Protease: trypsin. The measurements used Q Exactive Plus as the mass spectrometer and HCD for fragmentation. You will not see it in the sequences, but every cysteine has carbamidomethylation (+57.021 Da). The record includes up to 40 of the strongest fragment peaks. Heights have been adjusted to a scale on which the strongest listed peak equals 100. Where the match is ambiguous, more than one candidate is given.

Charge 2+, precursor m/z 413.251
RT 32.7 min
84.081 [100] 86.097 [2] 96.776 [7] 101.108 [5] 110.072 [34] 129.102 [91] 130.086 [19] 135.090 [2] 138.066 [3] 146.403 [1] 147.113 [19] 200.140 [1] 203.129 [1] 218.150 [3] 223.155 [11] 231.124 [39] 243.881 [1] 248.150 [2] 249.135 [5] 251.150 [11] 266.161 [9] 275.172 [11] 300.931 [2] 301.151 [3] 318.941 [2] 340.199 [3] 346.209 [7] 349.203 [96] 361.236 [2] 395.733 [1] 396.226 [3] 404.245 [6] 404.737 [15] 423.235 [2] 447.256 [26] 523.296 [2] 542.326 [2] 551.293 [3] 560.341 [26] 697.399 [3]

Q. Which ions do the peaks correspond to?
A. K-NH3 immonium at 84.081, L/I immonium at 86.097, a1 at 101.108, H immonium at 110.072, y1-H2O at 129.102, y1-NH3 at 130.086, y1 at 147.113, y2-H2O at 200.140, y2 at 218.150, internal-HI-CO at 223.155, b2-H2O at 248.150, b2-NH3 at 249.135, internal-HI at 251.150, b2 at 266.161, y3 at 275.172, internal-TAGA at 301.151, b7(2+) at 340.199, y4 at 346.209, y7(2+) at 349.203, b3-H2O at 361.236, p-H2O(2+) at 404.245, p-NH3(2+) at 404.737, internal-HITA at 423.235, y5 at 447.256, y6-H2O at 542.326, y6 at 560.341, y7 at 697.399

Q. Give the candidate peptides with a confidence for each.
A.
* KHITAGAK: high, 99%